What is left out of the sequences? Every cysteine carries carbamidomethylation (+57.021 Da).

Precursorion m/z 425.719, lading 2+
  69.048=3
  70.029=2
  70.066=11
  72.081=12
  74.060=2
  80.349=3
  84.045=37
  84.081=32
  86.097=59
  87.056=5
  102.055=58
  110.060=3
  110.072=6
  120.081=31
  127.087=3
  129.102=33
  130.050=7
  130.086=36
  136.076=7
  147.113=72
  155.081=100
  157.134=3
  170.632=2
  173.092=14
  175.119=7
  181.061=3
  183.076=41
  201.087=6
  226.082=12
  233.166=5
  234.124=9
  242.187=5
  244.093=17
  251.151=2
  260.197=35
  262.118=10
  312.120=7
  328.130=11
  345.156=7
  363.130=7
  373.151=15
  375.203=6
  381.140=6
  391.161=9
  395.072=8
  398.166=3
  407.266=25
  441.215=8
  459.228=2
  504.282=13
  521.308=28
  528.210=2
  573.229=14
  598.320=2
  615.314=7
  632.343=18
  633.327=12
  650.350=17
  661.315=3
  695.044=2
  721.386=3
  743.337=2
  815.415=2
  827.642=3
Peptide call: EAENFLK
How sure: very high, 99%
Chemical formula: C38H59N9O13
Calculated mass: 849.4232 Da
Cleavages seen: 6 of 6
Identified fragments:
  69.048=3 "?"
  70.029=2 "?"
  70.066=11 "?"
  72.081=12 "?"
  74.060=2 "?"
  80.349=3 "?"
  84.045=37 "immonium E-18"
  84.081=32 "immonium K-17"
  86.097=59 "immonium L/I"
  87.056=5 "immonium N"
  102.055=58 "a1"
  110.060=3 "?"
  110.072=6 "?"
  120.081=31 "immonium F"
  127.087=3 "?"
  129.102=33 "y1-18"
  130.050=7 "?"
  130.086=36 "y1-17"
  136.076=7 "?"
  147.113=72 "y1"
  155.081=100 "?"
  157.134=3 "?"
  170.632=2 "?"
  173.092=14 "a2"
  175.119=7 "?"
  181.061=3 "?"
  183.076=41 "b2-18"
  201.087=6 "b2"
  226.082=12 "internal EN-18"
  233.166=5 "?"
  234.124=9 "internal NF-28"
  242.187=5 "y2-18"
  244.093=17 "internal EN"
  251.151=2 "?"
  260.197=35 "y2"
  262.118=10 "internal NF"
  312.120=7 "b3-18"
  328.130=11 "?"
  345.156=7 "?"
  363.130=7 "?"
  373.151=15 "internal ENF-18"
  375.203=6 "internal NFL"
  381.140=6 "?"
  391.161=9 "internal ENF"
  395.072=8 "?"
  398.166=3 "?"
  407.266=25 "y3"
  441.215=8 "?"
  459.228=2 "?"
  504.282=13 "y4-17"
  521.308=28 "y4"
  528.210=2 "?"
  573.229=14 "b5-18"
  598.320=2 "?"
  615.314=7 "?"
  632.343=18 "y5-18"
  633.327=12 "y5-17"
  650.350=17 "y5"
  661.315=3 "?"
  695.044=2 "?"
  721.386=3 "y6"
  743.337=2 "?"
  815.415=2 "?"
  827.642=3 "?"

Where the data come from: The biological material was derived from Schistosoma mansoni. Sample conditions: material: esophageal fragment; time: adult, 45 days after mouse infection. Protease used: trypsin.